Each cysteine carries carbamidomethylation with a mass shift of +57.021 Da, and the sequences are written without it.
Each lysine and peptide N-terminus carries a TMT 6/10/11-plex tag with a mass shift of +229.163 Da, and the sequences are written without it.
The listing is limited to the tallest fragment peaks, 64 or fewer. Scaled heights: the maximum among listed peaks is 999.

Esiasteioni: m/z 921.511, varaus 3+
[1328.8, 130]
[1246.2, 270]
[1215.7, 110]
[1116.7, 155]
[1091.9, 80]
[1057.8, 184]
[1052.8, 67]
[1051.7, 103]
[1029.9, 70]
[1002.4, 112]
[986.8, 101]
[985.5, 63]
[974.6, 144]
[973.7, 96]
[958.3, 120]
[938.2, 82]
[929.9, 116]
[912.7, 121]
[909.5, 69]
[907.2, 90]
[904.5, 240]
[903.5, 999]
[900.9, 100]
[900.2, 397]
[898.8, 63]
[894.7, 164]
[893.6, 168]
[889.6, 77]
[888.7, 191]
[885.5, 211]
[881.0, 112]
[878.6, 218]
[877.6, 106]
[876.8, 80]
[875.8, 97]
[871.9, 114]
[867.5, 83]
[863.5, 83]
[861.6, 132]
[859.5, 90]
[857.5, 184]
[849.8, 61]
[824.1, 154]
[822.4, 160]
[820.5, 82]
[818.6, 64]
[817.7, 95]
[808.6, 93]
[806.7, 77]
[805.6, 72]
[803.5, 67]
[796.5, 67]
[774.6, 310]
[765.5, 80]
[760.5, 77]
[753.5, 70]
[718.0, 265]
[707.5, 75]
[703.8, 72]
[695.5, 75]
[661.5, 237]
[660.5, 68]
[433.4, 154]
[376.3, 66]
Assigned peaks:
  760.5 y6
  888.7 y8 +AG
  1116.7 y10 +NN
  1215.7 y11 +V
  1328.8 y12 +L
  861.6 b6
  974.6 b7 +L
  718.0 b11++
  774.6 b12++ +L
  824.1 b13++ +V
  881.0 b14++ +N
  938.2 b15++ +N
  973.7 b16++ +A
  1002.4 b17++ +G
  1051.7 b18++ +V
  1246.2 b21++ +M[Oxidation]LE
  661.5 y5 or b10++
  889.6 y8 M+1
Match: DFQALGLPLHLLVNNAGVM[Oxidation]LEPR
P(correct): 99%
PTMs: oxidation on M19
Formula: C122[13C]4H205N32[15N]O34S
Share of listed intensity explained: 32%
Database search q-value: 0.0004
Stretches of unproven order: D1-G6, P8-L11, M19-E21, P22-R23

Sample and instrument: Derived from Mus musculus. Biotinylated probe pulldowns from NIH3T3 cell lysates; on-bead reduction, alkylation and trypsin digestion; C18 stage-tip desalting; TMT6/TMT10 labelling or label-free; Orbitrap Eclipse with real-time search and Q Exactive HF. The digest was prepared with trypsin. Ion dissociation was performed by CID. Fragment m/z values are accurate only to about 0.5.